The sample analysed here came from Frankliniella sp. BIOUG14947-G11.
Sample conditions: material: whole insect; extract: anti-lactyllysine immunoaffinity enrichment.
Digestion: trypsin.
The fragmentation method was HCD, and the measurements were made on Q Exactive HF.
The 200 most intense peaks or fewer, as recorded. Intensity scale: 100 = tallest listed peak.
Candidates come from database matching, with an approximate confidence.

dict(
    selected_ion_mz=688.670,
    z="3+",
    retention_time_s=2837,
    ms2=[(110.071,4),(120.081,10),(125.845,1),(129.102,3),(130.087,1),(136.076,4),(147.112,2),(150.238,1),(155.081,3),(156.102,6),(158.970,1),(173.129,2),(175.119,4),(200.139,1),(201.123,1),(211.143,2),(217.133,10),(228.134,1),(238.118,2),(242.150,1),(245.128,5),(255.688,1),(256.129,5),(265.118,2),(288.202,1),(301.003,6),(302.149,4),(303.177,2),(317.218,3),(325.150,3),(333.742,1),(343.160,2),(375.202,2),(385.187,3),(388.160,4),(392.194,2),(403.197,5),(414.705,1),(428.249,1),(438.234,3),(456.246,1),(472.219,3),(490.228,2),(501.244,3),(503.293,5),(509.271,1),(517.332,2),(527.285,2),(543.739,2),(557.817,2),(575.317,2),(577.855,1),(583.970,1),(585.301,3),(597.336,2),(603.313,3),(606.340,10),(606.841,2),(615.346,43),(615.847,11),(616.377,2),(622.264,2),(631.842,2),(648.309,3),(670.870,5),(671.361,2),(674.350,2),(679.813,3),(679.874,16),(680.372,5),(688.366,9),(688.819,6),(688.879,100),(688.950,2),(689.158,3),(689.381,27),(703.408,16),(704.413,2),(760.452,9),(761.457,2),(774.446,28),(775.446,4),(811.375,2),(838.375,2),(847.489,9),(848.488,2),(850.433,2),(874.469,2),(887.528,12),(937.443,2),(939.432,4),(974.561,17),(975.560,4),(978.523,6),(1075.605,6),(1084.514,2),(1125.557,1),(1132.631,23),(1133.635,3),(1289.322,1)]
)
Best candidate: SYHIFYQM[Oxidation]MSGSVK[Lactyl]GLK (confidence 75%) or something unlisted (confidence 25%)
Identified fragments: immonium F (120.081) | y7+ (760.452) | y8+ (847.489) | y9+ (978.523) | immonium Y (136.076) | immonium H (110.071) | b7+ (939.432) | b3+ (388.160) | b4+ (501.244) | y1-H2O+ (129.102) | b5+ (648.309) | y3+ (317.218) | y8+ isotope (848.488) | y7+ isotope (761.457) | b8++ (543.739) | y1+ (147.112) | y4+ (517.332) | b6+ (811.375) | y10+ (1125.557) | y1-NH3+ (130.087)